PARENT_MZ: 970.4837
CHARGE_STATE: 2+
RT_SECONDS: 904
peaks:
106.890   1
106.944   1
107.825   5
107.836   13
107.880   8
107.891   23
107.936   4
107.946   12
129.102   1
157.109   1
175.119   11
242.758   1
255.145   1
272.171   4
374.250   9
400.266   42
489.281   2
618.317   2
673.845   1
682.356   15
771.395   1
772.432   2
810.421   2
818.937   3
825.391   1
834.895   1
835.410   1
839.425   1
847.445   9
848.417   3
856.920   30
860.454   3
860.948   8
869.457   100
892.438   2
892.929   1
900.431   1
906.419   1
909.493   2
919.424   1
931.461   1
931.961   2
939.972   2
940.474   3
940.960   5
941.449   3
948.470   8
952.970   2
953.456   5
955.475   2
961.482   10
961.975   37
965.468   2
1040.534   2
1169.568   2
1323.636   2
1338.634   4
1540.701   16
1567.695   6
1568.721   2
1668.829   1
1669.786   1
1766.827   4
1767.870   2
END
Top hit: SDTPTIREMHGLSDKPR (confidence 0.99)
Modified residues: none
Monoisotopic mass: 1938.9582 Da
Matched intensity: 56%
Bond coverage: 10 of 16
From protein: DNA-directed RNA polymerase subunit beta' (rpoC, B2UQY1)
Protein positions: 2-18
Residues whose order the peaks leave open: S1-D2, P4-R7, G11-L12, S13-D14
Marked peaks: y1-H2O at 157.11 | y1 at 175.12 | y2-NH3 at 255.15 | y2 at 272.17 | y3 at 400.27 | b7 at 771.40 | y7 at 772.43 | y14-NH3²⁺ at 810.42 | y14²⁺ at 818.94 | b15²⁺ at 834.90 | y15-H2O²⁺ at 860.45 | y15-NH3²⁺ at 860.95 | y15²⁺ at 869.46 | b8 at 900.43 | y8 at 909.49 | precursor-H2O²⁺ at 961.48 | precursor-NH3²⁺ at 961.98 | y9 at 1040.53 | y10 at 1169.57 | b12 at 1338.63 | b14 at 1540.70 | b15 at 1668.83

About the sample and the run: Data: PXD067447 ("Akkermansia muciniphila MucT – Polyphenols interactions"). The biological source of the sample is Akkermansia muciniphila ATCC BAA-835. Cleaved with trypsin. These are HCD spectra acquired on Orbitrap Exploris 480.